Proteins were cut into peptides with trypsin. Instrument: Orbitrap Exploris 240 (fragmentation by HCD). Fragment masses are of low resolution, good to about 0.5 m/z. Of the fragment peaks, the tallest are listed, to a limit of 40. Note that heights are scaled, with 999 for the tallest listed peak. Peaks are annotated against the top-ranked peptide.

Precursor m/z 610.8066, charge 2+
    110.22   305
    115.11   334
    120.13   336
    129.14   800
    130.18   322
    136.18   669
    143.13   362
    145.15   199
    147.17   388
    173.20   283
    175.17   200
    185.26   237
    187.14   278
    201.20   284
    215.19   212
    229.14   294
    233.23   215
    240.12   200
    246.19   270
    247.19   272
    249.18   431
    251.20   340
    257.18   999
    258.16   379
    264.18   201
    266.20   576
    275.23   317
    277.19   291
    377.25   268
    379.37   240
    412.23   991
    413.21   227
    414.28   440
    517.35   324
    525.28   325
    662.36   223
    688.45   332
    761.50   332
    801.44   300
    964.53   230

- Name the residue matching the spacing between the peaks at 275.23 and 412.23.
  The observed gap, 137.00, agrees with the residue mass of histidine (H), 137.06.

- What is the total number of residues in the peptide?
  A total of 10 residues.

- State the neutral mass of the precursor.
  (m/z − 1.00728) × 2 = 1219.599 Da.

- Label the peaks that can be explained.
  110.22 -> imm H, 129.14 -> b2, 136.18 -> imm Y, 147.17 -> y1, 229.14 -> a3, 240.12 -> b3-NH3, 257.18 -> b3, 275.23 -> y2, 412.23 -> y3, 413.21 -> y3+i, 525.28 -> y4, 688.45 -> y5, 801.44 -> y6, 964.53 -> y7

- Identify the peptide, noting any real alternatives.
  GAQYLYLHQQ
P(correct): 0.99

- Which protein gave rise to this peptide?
  Hexamerin 110 (Hex110, A0A7M6UMR7), residues 273 to 282.

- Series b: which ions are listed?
  b2 and b3.

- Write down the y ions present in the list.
  y1, y2, y3, y4, y5, y6 and y7.